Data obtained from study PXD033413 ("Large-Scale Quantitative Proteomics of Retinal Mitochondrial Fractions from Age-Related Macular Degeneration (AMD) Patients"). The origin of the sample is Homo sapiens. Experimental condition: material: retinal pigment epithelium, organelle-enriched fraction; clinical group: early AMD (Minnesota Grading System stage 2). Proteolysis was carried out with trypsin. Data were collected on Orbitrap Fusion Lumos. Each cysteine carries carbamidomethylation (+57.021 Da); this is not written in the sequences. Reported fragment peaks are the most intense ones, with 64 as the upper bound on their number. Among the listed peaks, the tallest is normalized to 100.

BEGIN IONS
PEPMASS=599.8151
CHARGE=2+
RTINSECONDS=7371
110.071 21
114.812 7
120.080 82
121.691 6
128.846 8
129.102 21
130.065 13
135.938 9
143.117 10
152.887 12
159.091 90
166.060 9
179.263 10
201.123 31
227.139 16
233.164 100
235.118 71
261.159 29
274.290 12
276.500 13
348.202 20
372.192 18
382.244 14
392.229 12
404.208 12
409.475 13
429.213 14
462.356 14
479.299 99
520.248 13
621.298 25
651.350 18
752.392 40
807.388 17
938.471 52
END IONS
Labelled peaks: 382.244 (y3), 479.299 (y4), 651.350 (y6), 752.392 (y7), 938.471 (y8), 261.159 (b2), 233.164 (a2), 235.118 (internal-PH), 348.202 (internal-PHL), 110.071 (imm H), 120.080 (imm F), 159.091 (imm W)
Putative IDs:
* LFWTGDPHLI 99%
Mods: none
Chemical formula: C59H83N13O14
Theoretical neutral mass: 1197.6182 Da
Precursor mass error: -2.2 ppm
Matched intensity: 67%
Taxon: Homo sapiens
Termini: one end was not made by the enzyme
Order taken from the database: L1-F2, G5-D6, H8-I10